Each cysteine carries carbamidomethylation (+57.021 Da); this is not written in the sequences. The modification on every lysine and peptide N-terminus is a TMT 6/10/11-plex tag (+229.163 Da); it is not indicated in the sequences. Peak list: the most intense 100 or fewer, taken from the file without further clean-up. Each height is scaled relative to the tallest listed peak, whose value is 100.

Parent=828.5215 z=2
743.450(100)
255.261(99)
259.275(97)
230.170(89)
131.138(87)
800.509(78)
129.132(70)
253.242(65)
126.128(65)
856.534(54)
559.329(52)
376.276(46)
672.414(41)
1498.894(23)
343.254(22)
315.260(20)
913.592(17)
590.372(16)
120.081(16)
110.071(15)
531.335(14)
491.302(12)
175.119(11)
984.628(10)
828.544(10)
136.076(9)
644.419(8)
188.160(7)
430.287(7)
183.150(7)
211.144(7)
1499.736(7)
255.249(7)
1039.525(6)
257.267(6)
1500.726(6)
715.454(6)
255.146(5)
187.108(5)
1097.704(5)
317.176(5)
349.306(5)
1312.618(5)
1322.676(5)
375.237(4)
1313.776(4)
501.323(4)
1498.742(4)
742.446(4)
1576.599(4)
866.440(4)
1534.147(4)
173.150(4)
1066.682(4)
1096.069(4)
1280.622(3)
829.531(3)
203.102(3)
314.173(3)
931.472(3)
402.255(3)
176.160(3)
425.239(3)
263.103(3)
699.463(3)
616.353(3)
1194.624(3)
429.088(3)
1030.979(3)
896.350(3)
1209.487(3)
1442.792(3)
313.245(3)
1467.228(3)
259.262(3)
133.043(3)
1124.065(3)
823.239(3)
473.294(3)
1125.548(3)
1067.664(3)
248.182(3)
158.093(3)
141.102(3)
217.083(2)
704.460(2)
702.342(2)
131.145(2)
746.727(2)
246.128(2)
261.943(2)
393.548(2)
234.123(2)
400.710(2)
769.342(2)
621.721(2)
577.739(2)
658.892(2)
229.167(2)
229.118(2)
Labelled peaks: 376.276 y1 +K, 491.302 y2 +D, 590.372 y3 +V, 800.509 y5 +PI, 913.592 y6 +L, 984.628 y7 +A, 1097.704 y8 +I, 343.254 b1 +L, 430.287 b2 +S, 559.329 b3 +E, 672.414 b4 +I, 743.450 b5 +A, 856.534 b6 +L, 1066.682 b8 +PI, 473.294 y2-H2O, 315.260 a1, 531.335 a3, 644.419 a4, 715.454 a5, 828.544 a6, 183.150 internal LP-CO, 211.144 internal LP, 217.083 internal SE, 314.173 internal EIA, 425.239 internal PIVD, 230.170 intact tag, 126.128 reporter ion, 129.132 reporter ion, 131.138 reporter ion, 131.145 reporter ion
Best match: LSEIALPIVDK, high
PTMs: only the fixed ones
Molecular formula: C71[13C]8H136N14[15N]2O21
Calculated monoisotopic mass: 1655.0275 Da
Error: +0.6 ppm
Matched intensity: 61%
From protein: Dynein regulatory complex subunit 3 (MGAL_10B047733, A0A8B6DGN3)
Organism: Mytilus galloprovincialis

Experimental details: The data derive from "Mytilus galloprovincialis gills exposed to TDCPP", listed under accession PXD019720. The sample was taken from Mytilus galloprovincialis. The sample: run type: fraction series; material: gills; mixed conditions: control, solvent control (acetone) and TDCPP 10 µg/L at 7 and 28 days; extract: high pH reversed-phase peptide fraction; fraction: fraction 5. Proteins were proteolysed with trypsin. Data acquired on LTQ Orbitrap Elite.